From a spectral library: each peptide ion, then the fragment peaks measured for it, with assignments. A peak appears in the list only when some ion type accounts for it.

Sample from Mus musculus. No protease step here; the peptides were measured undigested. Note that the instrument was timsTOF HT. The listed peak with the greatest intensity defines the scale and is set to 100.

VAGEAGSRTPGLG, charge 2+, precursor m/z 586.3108
228.13	7.1 b3
258.11	17.2 internal-AGE
343.20	17.8 y4
357.17	28.9 b4
408.22	6.7 y9 2+
483.25	7.9 b11-H2O 2+
492.25	12.9 b11 2+
527.77	11.6 y12-H2O 2+
548.79	7.8 b12 2+
577.30	9.5 prec-H2O 2+
687.39	11.8 y7
744.40	91.7 y8
815.44	100.0 y9
829.42	14.9 b9
926.48	13.9 b10
944.47	10.5 y10
984.49	5.7 y11-NH3
1001.50	52.3 y11
1072.54	24.0 y12
How sure: 0.99

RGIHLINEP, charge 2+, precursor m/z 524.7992
228.13	4.0 internal-IN
232.64	7.1 b4 2+
289.18	6.0 b5 2+
299.22	7.2 a3
327.21	8.2 b3
342.13	9.1 y3-NH3
357.18	12.2 internal-INE
359.16	10.7 y3
402.74	72.1 b7 2+
436.28	14.4 a4
458.76	8.2 b8-NH3 2+
464.27	94.9 b4
467.27	100.0 b8 2+
515.79	9.5 prec-H2O 2+
516.28	24.5 prec-NH3 2+
549.36	15.9 a5
577.36	79.6 b5
662.45	51.8 a6
690.44	87.8 b6
705.35	4.3 y6-NH3
804.48	32.7 b7
905.53	14.0 a8
933.53	37.0 b8
How sure: 0.99